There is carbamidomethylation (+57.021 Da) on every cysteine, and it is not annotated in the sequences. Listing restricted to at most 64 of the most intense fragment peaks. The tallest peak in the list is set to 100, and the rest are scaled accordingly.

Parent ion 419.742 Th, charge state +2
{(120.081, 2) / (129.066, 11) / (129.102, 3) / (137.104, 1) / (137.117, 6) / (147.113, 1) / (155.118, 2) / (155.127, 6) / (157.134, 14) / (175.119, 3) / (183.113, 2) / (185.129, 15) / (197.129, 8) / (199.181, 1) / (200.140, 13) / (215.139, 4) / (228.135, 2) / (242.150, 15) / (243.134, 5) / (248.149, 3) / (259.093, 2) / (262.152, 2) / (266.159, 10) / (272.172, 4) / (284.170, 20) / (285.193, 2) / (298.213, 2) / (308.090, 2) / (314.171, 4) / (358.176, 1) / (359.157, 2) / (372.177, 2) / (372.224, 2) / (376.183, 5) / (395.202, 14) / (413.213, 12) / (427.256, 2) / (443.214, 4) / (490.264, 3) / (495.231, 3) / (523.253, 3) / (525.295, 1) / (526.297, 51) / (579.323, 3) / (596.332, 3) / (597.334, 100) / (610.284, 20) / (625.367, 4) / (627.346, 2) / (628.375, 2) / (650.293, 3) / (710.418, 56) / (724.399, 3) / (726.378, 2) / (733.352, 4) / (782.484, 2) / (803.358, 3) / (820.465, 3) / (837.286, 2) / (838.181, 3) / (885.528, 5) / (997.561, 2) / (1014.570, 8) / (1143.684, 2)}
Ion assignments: 155.127 y1+, 284.170 y2+, 413.213 y3+, 526.297 y4+, 597.334 y5+, 710.418 y6+, 129.066 b2+, 242.150 b3+, 137.117 y1-H2O+, 266.159 y2-H2O+, 395.202 y3-H2O+, 579.323 y5-H2O+, 157.134 int AL-CO, 185.129 int AL, 215.139 int LE-CO, 243.134 int LE, 259.093 int EE, 298.213 int LAL, 314.171 int ALE, 372.177 int LEE, 427.256 int LALE, 443.214 int ALEE
Putative peptide: GALALEEK[Label:13C(6)15N(2)]
Confidence: 99%
Modifications: a heavy SILAC label on K8; Formula: C30[13C]6H63N7[15N]2O13; Calculated mass: 837.4687 Da; Bonds covered: 6 of 7; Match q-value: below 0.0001; Source protein: Myosin-9 (MYH9, P35579); Protein positions: 1717-1724; Neutral mass: 837.469 Da

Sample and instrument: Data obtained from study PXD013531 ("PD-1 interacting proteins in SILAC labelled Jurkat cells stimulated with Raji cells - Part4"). The material is from Homo sapiens. Sample conditions: strain: Jurkat T cells with heavy-labelled Raji B cells; material: PD-1-OST affinity-purified complexes from cell lysate; extract: Strep-Tactin affinity purification. The protease used was trypsin. Instrument: Orbitrap Fusion Lumos. Charge deconvolution was applied to those fragments whose charge was readable.